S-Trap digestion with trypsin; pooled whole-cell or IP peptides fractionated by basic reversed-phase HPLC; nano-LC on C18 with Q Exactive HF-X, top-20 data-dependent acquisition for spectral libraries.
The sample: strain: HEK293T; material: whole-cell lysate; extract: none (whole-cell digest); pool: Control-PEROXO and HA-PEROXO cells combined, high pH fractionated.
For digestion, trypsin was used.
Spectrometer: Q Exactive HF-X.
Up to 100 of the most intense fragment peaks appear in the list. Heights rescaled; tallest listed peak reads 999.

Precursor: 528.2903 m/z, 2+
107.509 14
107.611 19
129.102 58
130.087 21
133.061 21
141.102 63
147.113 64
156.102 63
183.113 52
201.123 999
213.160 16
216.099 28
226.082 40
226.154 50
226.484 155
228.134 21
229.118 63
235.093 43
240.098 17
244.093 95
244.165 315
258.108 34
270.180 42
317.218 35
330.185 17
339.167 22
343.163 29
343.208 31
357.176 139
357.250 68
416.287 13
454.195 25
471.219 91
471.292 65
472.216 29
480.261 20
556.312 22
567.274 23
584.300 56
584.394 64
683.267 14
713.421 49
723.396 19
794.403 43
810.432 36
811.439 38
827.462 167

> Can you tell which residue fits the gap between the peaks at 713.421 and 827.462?
Gap: 114.041 | Match: asparagine (N) | Residue mass: 114.043

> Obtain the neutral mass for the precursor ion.
Mass (neutral) 1054.566 Da, computed as (m/z − 1.00728) × 2.

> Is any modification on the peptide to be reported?
No modification to report.

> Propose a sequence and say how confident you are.
DINELNLPK (very strong)

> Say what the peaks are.
129.102: y1-H2O
130.087: y1-NH3
147.113: y1
201.123: a2
216.099: internal NE-CO
226.082: internal NE-H2O
226.154: y2-H2O
228.134: internal IN
229.118: b2
244.093: internal NE
244.165: y2
339.167: internal INE-H2O
343.163: b3
357.176: internal INE
357.250: y3
454.195: b4-H2O
471.219: internal NELN
471.292: y4
567.274: b5-H2O
713.421: y6
794.403: b7-H2O
810.432: y7-NH3
827.462: y7

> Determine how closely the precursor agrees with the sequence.
m/z (calc) = 528.2902; error = +0.2 ppm.

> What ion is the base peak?
The identity of the m/z 201.123 peak is a2: the first 2 residues (DI), charge 1+, minus CO.

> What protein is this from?
NEDD8-conjugating enzyme Ubc12 (UBE2M, P61081), residues 37 to 45.